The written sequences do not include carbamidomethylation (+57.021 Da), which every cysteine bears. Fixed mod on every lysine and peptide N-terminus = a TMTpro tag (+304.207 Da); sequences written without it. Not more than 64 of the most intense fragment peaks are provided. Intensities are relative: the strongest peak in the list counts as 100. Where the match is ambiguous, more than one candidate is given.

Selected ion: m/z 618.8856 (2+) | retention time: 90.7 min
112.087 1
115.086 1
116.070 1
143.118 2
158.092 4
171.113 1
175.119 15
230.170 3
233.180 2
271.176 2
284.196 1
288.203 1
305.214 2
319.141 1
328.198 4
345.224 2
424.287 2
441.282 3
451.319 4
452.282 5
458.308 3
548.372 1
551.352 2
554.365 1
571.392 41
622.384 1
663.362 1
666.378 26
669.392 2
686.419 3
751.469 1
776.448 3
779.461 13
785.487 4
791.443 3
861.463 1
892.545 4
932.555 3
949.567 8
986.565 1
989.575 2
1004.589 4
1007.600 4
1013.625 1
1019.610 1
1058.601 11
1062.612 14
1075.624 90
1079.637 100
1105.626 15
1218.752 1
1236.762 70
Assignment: FVDILGLR
Conf.: very high, 99%
Close rivals: none found
Mods: only the fixed ones; Molecular formula: C52[13C]7H98N12[15N]2O14; Theoretical neutral mass: 1235.7562 Da; Precursor mass error: +0.3 ppm; Backbone bonds with an ion: 7 of 7; Taxon: Rattus norvegicus
Ions assigned:
112.087 1 immonium R-NH3
115.086 1 ?
116.070 1 ?
143.118 2 ?
158.092 4 y1-NH3
171.113 1 ?
175.119 15 y1
230.170 3 ?
233.180 2 ?
271.176 2 y2-NH3
284.196 1 internal-ILG
288.203 1 y2
305.214 2 whole tag
319.141 1 ?
328.198 4 y3-NH3
345.224 2 y3
424.287 2 a1
441.282 3 y4-NH3
451.319 4 ?
452.282 5 b1
458.308 3 y4
548.372 1 ?
551.352 2 b2
554.365 1 y5-NH3
571.392 41 y5
622.384 1 ?
663.362 1 ?
666.378 26 b3
669.392 2 y6-NH3
686.419 3 y6
751.469 1 a4
776.448 3 ?
779.461 13 b4
785.487 4 y7
791.443 3 ?
861.463 1 ?
892.545 4 b5
932.555 3 ?
949.567 8 b6
986.565 1 ?
989.575 2 ?
1004.589 4 ?
1007.600 4 ?
1013.625 1 ?
1019.610 1 ?
1058.601 11 ?
1062.612 14 ?
1075.624 90 ?
1079.637 100 ?
1105.626 15 ?
1218.752 1 ?
1236.762 70 parent

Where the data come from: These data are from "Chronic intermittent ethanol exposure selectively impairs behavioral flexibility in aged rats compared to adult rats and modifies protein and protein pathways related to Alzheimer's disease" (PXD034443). Organism: Rattus norvegicus. Sample conditions: material: hippocampus; time: aged (70 weeks old at start); tmt mix: ethanol gavage and water gavage rats; fraction: 21. The proteins had been digested by trypsin. MS/MS acquired on Q Exactive HF.